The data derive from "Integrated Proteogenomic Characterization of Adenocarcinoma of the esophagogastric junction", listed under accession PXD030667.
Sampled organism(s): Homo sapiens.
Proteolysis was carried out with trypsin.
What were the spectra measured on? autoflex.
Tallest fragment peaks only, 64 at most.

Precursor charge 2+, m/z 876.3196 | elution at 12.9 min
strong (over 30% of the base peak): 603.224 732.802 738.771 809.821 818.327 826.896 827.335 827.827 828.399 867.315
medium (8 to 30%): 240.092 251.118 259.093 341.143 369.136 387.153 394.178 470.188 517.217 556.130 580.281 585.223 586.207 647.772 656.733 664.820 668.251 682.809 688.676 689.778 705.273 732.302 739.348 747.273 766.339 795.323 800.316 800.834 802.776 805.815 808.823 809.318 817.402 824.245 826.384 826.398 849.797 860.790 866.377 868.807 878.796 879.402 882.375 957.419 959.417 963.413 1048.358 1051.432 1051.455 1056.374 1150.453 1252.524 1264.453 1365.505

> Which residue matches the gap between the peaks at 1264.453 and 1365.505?
The difference is 101.052, which corresponds to threonine (T), residue mass 101.048.

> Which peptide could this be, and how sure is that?
EEQTDTS(ph)DGESVTHH
Confidence in the match: very likely
Competing matches: EEQTDT(ph)SDGESVTHH - long shot

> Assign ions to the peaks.
parent-H2O²⁺ = 867.315; parent-H3PO4²⁺ = 827.335; y13-NH3²⁺ = 738.771; b5 = 603.224; b4-H2O = 470.188; y7 = 766.339; y5 = 580.281; y9 = 1048.358; y3 = 394.178; b5-NH3 = 586.207; b3 = 387.153; y12 = 1365.505; y13²⁺ = 747.273; b3-H2O = 369.136; y11 = 1264.453; b2 = 259.093; y10-H3PO4 = 1051.432; b5-H2O = 585.223

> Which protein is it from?
Guanine nucleotide-binding protein-like 1 (GNL1, P36915), residues 45 to 59.